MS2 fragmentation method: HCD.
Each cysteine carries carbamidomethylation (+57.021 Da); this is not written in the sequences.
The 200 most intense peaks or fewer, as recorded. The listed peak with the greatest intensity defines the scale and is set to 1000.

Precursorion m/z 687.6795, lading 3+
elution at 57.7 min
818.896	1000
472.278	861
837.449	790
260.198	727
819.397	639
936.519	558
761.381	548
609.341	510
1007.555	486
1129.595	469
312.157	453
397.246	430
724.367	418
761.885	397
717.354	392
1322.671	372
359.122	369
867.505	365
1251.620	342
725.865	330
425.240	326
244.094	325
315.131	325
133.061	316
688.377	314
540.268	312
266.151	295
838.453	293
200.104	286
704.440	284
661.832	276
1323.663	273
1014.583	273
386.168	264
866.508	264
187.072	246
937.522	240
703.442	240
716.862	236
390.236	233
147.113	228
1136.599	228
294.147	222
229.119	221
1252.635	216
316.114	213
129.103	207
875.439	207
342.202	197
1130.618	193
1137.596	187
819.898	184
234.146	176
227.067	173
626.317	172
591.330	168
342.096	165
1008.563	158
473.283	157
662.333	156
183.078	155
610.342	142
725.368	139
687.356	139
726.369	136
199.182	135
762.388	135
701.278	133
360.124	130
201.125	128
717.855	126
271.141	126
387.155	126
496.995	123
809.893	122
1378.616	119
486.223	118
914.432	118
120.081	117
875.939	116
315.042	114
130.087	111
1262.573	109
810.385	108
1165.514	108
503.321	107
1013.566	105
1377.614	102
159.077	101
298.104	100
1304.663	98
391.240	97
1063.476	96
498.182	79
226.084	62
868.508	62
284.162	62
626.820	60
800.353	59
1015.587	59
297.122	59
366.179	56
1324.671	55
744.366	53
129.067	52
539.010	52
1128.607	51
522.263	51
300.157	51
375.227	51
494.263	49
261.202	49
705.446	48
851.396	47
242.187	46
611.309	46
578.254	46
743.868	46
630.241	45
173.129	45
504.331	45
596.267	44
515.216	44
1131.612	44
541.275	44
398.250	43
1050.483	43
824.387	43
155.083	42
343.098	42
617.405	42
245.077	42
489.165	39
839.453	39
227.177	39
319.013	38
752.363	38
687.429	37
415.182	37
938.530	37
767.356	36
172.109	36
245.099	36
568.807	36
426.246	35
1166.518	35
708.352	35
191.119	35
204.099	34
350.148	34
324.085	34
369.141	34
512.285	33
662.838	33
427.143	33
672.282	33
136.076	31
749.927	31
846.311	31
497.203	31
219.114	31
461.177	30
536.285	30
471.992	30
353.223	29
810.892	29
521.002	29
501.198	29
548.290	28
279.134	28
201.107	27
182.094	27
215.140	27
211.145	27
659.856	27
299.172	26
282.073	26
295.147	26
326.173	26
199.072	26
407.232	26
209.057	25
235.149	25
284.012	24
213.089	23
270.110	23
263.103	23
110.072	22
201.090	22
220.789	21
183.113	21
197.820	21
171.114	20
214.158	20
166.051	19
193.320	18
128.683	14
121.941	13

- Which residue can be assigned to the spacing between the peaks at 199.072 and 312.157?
  That is a gap of 113.085, so it matches leucine or isoleucine (L/I) (residue mass 113.084).

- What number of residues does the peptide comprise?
  Residue count: 19.

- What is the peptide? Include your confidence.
  [Gln->pyro-Glu]-QSLLDAQADEAVLDHPDLK, near certain, 99%

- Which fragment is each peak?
  818.896 is y15++, 472.278 is y4, 837.449 is y7, 260.198 is y2, 819.397 is y15++ M+1, 936.519 is y8, 761.381 is y14++, 609.341 is y5, 1007.555 is y9, 312.157 is b3, 397.246 is a4, 724.367 is y6, 761.885 is y14++ M+1, 717.354 is y13-NH3++, 1322.671 is y12, 1251.620 is y11, 725.865 is y13++, 425.240 is b4, 315.131 is internal DAQ, 540.268 is b5, 838.453 is y7 M+1, 200.104 is internal AQ, 661.832 is y12++, 1323.663 is y12 M+1, 386.168 is internal DAQA, 187.072 is internal DA, 937.522 is y8 M+1, 716.862 is y13-H2O++, 147.113 is y1, 1136.599 is y10, 294.147 is b3-H2O, 229.119 is internal LD, 316.114 is internal ADE, 129.103 is y1-H2O, 875.439 is y16++, 342.202 is internal LLD, 1137.596 is y10 M+1, 819.898 is y15++ M+2, 227.067 is internal DE-H2O, 626.317 is y11++, 591.330 is y5-H2O, 1008.563 is y9 M+1, 473.283 is y4 M+1, 662.333 is y12++ M+1, 183.078 is internal EA-H2O, 610.342 is y5 M+1, 725.368 is y6 M+1, 726.369 is y13++ M+1, 199.182 is internal LL-CO, 762.388 is y14++ M+2, 201.125 is internal SL, 717.855 is y13-NH3++ M+1, 271.141 is internal AQA, 387.155 is internal ADEA, 809.893 is y15-H2O++, 875.939 is y16++ M+1, 130.087 is y1-NH3, 810.385 is y15-NH3++, 159.077 is internal DA-CO, 298.104 is internal ADE-H2O, 1304.663 is y12-H2O, 284.162 is a3, 626.820 is y11++ M+1, 366.179 is internal LDH, 1324.671 is y12 M+2, 522.263 is b5-H2O, 300.157 is internal LDA, 375.227 is y3, 261.202 is y2 M+1, 242.187 is y2-H2O, 611.309 is b6, 173.129 is internal SL-CO, 541.275 is b5 M+1, 398.250 is a4 M+1, 245.077 is internal DE, 839.453 is y7 M+2, 227.177 is internal LL, 415.182 is internal DEAV, 938.530 is y8 M+2, 172.109 is internal AQ-CO, 568.807 is y10++, 426.246 is b4 M+1, 350.148 is internal DHP, 662.838 is y12++ M+2, 810.892 is y15-NH3++ M+1, 201.107 is internal AQ M+1, 295.147 is b3-H2O M+1, 326.173 is internal PDL, 199.072 is b2, 407.232 is b4-H2O, 213.089 is internal PD, 110.072 is Imm-H, 201.090 is internal EA, 183.113 is internal SL-H2O, 171.114 is internal AV

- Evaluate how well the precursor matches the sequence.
  Taking 687.6760 as the calculated m/z, the error equals +5.1 ppm.

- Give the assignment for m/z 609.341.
  m/z 609.341, ion y5, the last 5 residues (HPDLK), charge 1+.

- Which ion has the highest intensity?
  m/z 818.896 is assigned as y15++, that is, the last 15 residues (DAQADEAVLDHPDLK), charge 2+.

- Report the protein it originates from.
  COMM domain-containing protein 3 (COMMD3, Q9UBI1), residues 34 to 52.